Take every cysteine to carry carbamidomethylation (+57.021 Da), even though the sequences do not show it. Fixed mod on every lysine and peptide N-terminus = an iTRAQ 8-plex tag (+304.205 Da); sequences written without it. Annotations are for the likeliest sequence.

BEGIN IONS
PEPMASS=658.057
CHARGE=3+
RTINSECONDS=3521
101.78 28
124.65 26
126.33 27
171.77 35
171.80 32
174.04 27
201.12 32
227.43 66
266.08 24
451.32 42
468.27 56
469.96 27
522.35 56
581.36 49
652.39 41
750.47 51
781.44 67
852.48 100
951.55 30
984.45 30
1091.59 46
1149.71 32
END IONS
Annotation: 451.32 y1 +K, 522.35 y2 +A, 750.47 y4 +VE, 468.27 b1 +Y, 581.36 b2 +I, 652.39 b3 +A, 781.44 b4 +E, 852.48 b5 +A, 951.55 b6 +V, 1091.59 b8-H2O
Candidate: YIAEAVASIVEAK
Probability: 0.99
Calculated monoisotopic mass: 1971.1502 Da
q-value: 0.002
Observed mass: 1971.149 Da
Stretches of unproven order: A7-I9, V10-E11

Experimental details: The sample was taken from Capra hircus. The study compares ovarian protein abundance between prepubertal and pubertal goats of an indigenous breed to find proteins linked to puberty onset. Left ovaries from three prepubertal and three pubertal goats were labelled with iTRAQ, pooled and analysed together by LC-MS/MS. The sample: strain: Anhui white goat; material: ovary; itraq mix: prepubertal and pubertal ovaries. Cleaved with trypsin. Source instrument: Q Exactive HF.